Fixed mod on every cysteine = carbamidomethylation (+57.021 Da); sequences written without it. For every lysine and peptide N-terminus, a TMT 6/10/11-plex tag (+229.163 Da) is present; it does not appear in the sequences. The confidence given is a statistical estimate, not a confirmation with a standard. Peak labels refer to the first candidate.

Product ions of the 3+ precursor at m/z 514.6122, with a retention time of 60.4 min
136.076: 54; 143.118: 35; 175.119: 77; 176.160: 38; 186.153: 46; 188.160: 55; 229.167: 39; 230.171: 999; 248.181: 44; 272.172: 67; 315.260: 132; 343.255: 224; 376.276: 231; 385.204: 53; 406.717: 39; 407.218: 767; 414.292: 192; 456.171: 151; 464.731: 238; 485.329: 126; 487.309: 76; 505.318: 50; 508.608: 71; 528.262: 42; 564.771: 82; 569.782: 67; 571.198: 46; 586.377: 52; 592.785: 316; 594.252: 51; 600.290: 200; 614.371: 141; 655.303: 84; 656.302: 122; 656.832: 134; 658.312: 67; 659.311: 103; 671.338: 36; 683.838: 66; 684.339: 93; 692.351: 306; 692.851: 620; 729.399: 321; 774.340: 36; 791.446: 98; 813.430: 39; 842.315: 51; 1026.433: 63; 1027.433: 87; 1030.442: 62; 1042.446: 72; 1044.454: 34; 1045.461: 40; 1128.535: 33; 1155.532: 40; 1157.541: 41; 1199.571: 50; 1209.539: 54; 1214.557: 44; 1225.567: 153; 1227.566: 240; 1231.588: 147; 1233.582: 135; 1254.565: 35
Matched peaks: nothing assigned
Best hit: none found

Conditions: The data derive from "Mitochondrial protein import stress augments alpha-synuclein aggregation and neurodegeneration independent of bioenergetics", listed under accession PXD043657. organism=Mus musculus. Sample details: material: spinal cord, Triton X-100 insoluble fraction; extract: 0.5% Triton X-100 insoluble fraction. Digestion: trypsin. Analysis was carried out on Orbitrap Fusion Lumos.